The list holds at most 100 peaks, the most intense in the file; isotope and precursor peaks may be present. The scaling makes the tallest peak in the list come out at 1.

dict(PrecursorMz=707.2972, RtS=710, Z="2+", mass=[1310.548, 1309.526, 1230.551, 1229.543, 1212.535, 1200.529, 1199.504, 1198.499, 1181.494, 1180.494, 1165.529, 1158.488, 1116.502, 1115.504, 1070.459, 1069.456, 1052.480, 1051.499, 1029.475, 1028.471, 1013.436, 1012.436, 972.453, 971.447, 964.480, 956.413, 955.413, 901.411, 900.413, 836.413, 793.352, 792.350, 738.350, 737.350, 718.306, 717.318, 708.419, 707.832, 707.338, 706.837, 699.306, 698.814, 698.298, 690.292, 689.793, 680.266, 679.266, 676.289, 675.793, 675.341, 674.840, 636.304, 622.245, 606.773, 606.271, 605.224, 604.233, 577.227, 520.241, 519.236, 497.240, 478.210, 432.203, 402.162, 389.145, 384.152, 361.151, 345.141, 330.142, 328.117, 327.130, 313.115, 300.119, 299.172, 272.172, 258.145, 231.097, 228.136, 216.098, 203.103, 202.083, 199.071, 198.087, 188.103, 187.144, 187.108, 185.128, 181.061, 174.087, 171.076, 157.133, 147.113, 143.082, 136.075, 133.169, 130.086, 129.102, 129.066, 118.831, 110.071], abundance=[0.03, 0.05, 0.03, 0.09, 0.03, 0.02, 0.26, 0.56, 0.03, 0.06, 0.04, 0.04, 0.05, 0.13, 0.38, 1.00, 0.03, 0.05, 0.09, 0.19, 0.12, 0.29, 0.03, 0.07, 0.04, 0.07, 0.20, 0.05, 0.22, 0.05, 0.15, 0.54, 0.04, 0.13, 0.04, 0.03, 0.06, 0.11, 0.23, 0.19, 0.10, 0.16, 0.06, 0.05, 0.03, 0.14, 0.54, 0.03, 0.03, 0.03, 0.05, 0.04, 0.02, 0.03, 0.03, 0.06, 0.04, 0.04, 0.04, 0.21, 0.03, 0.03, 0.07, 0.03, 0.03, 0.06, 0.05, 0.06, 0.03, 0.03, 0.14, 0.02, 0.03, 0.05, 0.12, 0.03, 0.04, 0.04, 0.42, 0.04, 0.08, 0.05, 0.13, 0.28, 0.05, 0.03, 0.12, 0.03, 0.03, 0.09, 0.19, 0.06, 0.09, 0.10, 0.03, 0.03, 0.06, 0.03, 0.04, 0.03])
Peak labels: Y immonium 136.075, a2 188.103, b2-H2O 198.087, b2-NH3 199.071, internal TE-CO 203.103, b2 216.098, internal TE 231.097, y2 272.172, b3-H2O 327.130, b3-NH3 328.117, b3 345.141, b4-H2O 384.152, b4 402.162, y3 432.203, y7^2 478.210, y4 519.236, y4 iso1 520.241, b6-H2O 604.233, b6-NH3 605.224, b6 622.245, y5 679.266, y5 iso1 680.266, precursor-H2O^2 698.298, b7-H2O 717.318, b7-NH3 718.306, y6 792.350, y6 iso1 793.352, y7 955.413, y7 iso1 956.413, y8 1012.436, y8 iso1 1013.436, y9 1069.456, y9 iso1 1070.459, y10-H2O 1180.494, y10-H2O iso1 1181.494, y10 1198.499, y10 iso1 1199.504
Proposed sequence: NTEGGYLC[+57.0215]SC[+57.0215]PR (99%)
PTMs: carbamidomethylation on C8 and carbamidomethylation on C10
Formula: C56H88N18O21S2
Precursor mass error: -1.0 ppm
Share of listed intensity explained: 62%
Bond coverage: 9 of 11
Measured neutral mass: 1412.580 Da
Residues whose order the peaks leave open: N1-T2, P11-R12
Probable second peptide in the scan: ALNSGAYTDM[+15.9949]VQK (2+, m/z 707.34): y1 147.113, b2 185.128, b3 299.172, y5 636.304, y6 737.350, y7 900.413, y8 971.447, y9 1028.471, y10 1115.504, y11 1229.543

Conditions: Sample from Scophthalmus maximus. Conditions of this sample: material: liver lipid droplets; time: 48 hours post-injection; treatment: PBS injection (control). Enzymatic digestion was performed using trypsin. Acquired on Q Exactive HF with HCD.